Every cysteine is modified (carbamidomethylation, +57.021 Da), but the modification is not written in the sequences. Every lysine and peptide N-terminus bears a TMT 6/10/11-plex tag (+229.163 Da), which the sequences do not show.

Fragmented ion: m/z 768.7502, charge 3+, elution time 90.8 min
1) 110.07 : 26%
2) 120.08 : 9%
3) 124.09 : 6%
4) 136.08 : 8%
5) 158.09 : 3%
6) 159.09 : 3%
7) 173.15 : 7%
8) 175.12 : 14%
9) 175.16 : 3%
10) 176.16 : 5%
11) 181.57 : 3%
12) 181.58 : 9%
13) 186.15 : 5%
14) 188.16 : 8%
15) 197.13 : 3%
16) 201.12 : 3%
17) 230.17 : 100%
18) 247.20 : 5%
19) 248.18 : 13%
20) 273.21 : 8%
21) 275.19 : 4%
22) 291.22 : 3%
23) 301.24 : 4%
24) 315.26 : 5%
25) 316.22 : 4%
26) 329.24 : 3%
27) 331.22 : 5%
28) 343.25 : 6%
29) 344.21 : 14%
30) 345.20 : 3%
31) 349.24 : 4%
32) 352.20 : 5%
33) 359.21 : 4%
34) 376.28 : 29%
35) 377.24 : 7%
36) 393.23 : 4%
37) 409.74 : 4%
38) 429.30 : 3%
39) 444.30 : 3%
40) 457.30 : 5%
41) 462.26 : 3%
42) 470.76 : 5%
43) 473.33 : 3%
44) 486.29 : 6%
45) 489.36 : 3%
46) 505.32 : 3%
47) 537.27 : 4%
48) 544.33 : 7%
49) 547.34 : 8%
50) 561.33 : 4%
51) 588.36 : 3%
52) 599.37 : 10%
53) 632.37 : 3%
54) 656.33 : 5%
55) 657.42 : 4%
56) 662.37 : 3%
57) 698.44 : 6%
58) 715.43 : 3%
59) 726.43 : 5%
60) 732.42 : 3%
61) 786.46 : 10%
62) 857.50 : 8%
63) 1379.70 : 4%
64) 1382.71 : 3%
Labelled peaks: 376.28 y1 +K; 547.34 y3 +GN; 662.37 y4 +D; 409.74 y5^2+ +R; 344.21 b1 +N; 457.30 b2 +L; 544.33 b3 +S; 657.42 b4 +L; 786.46 b5 +E; 857.50 b6 +A; 316.22 a1; 429.30 a2; 230.17 cleaved tag
Match: NLSLEAIQLCDRDGNK
ID confidence: high, 99%
Modified residues: only the fixed ones
Elemental formula: C91[13C]8H168N26[15N]2O32S
Theoretical neutral mass: 2303.2309 Da
Precursor mass error: -0.9 ppm
Explained intensity: 42%
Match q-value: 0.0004
Protein: Phytanoyl-CoA hydroxylase-interacting protein-like (Phyhipl, Q8BGT8)
Location: 22-37
Stretches of unproven order: I7-D11, G14-N15

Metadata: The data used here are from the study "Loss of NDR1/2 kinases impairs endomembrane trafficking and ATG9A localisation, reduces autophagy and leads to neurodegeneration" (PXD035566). organism=Mus musculus. The sample: strain: C57BL/6J background; material: hippocampus; time: postnatal day 20; extract: total proteome (phospho-enrichment flow-through), high-pH reversed-phase fraction; tmt mix: 5 control and 5 Ndr1/2 double knockout hippocampi; fraction: high-pH fraction 4. For digestion, trypsin was used. Spectra were acquired by HCD fragmentation; the instrument was Orbitrap Eclipse.